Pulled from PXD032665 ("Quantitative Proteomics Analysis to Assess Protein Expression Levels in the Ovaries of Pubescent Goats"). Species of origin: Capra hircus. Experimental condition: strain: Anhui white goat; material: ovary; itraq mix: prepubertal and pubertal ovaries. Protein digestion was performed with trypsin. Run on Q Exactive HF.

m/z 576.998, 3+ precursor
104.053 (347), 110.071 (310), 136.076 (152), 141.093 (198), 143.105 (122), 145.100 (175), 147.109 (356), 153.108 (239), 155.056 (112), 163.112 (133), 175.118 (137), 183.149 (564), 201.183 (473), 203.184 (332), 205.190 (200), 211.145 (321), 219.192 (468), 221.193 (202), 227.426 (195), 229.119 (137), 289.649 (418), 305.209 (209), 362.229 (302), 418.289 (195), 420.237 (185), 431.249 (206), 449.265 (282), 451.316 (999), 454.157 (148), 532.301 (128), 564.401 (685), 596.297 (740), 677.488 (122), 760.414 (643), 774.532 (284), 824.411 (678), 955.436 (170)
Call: (itraq8)-GSM(ox)IDMPLLK(itraq8)
Match probability: 0.99
Chemical formula: C62[13C]14H133N17[15N]2O21S2
Intensity explained: 59%
Bonds covered: 8 of 9
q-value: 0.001
From protein: Citramalyl-CoA lyase, mitochondrial (CLYBL, A0A8C2NT89)
Location: 423-432
Observed mass: 1727.972 Da
Residues the ladder does not order: I4-D5
Fragment assignments: 451.316 y1 +K(itraq8), 564.401 y2 +L, 677.488 y3 +L, 774.532 y4 +P, 362.229 b1 +(itraq8)-G, 449.265 b2 +S, 596.297 b3 +M(ox), 824.411 b5 +ID, 955.436 b6 +M, 431.249 b2-H2O, 532.301 b3-CH4SO, 760.414 b5-CH4SO, 183.149 internal PL-CO, 211.145 internal PL, 229.119 internal ID, 104.053 immonium M, 305.209 tag ion